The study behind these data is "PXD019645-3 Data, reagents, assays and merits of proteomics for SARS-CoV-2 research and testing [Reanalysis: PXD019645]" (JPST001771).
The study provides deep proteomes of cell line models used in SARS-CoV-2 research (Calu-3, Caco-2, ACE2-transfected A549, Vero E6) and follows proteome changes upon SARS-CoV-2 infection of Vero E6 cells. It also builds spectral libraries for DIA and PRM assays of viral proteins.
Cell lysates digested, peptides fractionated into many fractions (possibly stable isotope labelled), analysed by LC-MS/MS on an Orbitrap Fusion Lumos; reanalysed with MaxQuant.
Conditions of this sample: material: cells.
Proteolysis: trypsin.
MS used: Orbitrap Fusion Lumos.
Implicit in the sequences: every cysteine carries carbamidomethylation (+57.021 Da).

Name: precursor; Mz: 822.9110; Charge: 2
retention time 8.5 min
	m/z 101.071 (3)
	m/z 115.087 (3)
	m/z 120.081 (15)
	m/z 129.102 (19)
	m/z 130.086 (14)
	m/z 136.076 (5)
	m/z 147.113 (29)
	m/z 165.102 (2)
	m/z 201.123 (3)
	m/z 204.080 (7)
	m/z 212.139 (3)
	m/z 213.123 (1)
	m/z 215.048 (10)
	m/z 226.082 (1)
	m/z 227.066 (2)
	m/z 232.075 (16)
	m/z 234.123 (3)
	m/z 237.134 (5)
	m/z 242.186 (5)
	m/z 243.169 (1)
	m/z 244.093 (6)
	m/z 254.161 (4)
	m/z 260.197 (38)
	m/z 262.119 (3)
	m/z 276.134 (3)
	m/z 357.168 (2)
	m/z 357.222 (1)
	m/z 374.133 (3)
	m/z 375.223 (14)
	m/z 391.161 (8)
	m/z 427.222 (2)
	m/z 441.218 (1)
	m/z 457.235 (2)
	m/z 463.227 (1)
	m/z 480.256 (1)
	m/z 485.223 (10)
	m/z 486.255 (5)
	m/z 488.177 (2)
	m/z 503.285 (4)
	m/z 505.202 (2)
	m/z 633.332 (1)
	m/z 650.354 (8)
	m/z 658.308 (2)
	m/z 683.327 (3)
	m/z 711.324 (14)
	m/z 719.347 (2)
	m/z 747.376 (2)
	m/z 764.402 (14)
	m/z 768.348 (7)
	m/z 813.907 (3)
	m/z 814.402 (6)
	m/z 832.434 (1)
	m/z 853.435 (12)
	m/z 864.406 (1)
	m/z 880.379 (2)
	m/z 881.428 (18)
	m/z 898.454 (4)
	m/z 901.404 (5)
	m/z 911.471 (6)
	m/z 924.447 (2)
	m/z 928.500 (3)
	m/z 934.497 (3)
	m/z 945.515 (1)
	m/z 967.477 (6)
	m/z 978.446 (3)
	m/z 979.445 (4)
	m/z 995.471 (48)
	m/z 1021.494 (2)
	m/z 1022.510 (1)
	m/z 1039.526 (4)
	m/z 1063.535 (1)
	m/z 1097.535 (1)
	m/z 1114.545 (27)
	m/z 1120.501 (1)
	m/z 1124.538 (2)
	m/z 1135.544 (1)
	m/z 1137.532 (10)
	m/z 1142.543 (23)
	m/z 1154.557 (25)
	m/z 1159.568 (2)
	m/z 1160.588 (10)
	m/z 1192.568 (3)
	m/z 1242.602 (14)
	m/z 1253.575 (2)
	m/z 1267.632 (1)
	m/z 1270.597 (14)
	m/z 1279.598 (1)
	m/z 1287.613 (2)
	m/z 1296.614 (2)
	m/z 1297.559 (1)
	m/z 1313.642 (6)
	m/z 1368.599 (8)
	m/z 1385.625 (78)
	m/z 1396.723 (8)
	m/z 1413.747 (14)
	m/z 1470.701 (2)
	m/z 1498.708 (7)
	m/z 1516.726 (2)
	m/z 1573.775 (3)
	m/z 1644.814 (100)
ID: ACPRPEGLNFQDLK
Assignment confidence: very high, 99%
Error: -0.9 ppm
Share of listed intensity explained: 79%
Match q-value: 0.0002
Peak identities: 1644.81 is precursor, 1385.63 is b12, 995.47 is b9, 260.20 is y2, 147.11 is y1, 1114.55 is a10, 1142.54 is b10, 129.10 is y1-H2O, 881.43 is b8, 232.08 is b2, 120.08 is imm. F, 130.09 is y1-NH3, 1413.75 is y12, 1270.60 is b11, 375.22 is y3, 711.32 is b6, 1242.60 is a11, 853.44 is a8, 1160.59 is y10, 391.16 is FQD internal, 1368.60 is b12-NH3, 1396.72 is y12-NH3, 650.35 is y5, 204.08 is a2, 1498.71 is b13, 768.35 is b7, 967.48 is a9, 814.40 is precursor-NH3²⁺, 244.09 is QD internal, 486.26 is y4-NH3, 242.19 is y2-H2O, 254.16 is PR internal, 503.29 is y4, 934.50 is y8, 276.13 is FQ internal, 101.07 is imm. Q, 978.45 is b9-NH3, 1573.78 is y13, 683.33 is a6, 262.12 is NF internal, 234.12 is NF-CO internal, 813.91 is precursor-H2O²⁺, 1124.54 is b10-H2O, 505.20 is NFQD internal, 1253.58 is b11-NH3, 480.26 is PRPE internal, 864.41 is b8-NH3, 441.22 is b8²⁺, 243.17 is y2-NH3, 1063.54 is y9